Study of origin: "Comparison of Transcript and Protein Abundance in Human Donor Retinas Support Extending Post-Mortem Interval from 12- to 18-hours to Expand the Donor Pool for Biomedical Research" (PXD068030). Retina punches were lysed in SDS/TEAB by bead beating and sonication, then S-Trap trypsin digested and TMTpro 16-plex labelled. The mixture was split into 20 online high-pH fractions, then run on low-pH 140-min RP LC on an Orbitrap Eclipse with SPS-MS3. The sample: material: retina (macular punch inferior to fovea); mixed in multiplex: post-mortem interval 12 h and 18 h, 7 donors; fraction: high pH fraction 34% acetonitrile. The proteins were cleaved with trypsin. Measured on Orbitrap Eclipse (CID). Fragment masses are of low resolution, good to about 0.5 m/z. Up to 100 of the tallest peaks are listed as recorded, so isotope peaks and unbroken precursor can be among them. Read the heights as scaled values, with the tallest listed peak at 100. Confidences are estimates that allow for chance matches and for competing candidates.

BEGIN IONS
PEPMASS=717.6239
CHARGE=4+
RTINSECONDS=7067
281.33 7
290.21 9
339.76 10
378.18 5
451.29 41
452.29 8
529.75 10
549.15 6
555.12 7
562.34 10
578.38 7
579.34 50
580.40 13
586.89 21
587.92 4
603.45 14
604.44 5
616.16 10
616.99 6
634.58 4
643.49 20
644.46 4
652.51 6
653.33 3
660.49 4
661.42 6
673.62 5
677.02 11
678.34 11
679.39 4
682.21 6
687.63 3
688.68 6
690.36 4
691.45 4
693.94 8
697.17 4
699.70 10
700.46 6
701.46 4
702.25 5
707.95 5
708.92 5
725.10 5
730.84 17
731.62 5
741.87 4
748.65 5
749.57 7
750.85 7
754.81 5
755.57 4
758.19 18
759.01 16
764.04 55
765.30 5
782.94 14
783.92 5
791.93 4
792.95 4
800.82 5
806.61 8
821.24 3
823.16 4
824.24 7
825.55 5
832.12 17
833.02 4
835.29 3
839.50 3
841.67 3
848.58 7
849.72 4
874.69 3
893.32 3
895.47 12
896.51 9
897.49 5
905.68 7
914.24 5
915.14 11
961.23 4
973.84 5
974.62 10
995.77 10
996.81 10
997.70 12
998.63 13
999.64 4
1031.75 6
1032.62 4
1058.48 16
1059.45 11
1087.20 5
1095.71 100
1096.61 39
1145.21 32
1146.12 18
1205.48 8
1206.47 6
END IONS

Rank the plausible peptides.
[Acetyl]-M[Oxidation]IASHLLAYFFTELNHDQVQK[TMTpro]
Reliability: near certain, 98%
Could also be: -

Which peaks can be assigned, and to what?
290.21 -> y2 2+ | 339.76 -> y3 2+ | 451.29 -> y1 | 452.29 -> y1 isotope | 529.75 -> b9 2+ or y6 2+ | 562.34 -> y2-NH3 | 579.34 -> y2 | 580.40 -> y2 isotope | 586.89 -> y7 2+ | 603.45 -> b10 2+ | 643.49 -> y8 2+ | 661.42 -> y3-NH3 | 677.02 -> b11 2+ | 678.34 -> y3 | 679.39 -> y3 isotope | 730.84 -> b18 3+ | 764.04 -> b19 3+ | 782.94 -> b13-H2O 2+ | 791.93 -> b13 2+ | 832.12 -> y11 2+ or y18 3+ | 895.47 -> b8 | 1058.48 -> b9 or y6 | 1095.71 -> b18 2+ | 1145.21 -> b19 2+ | 1205.48 -> b10 | 1206.47 -> b10 isotope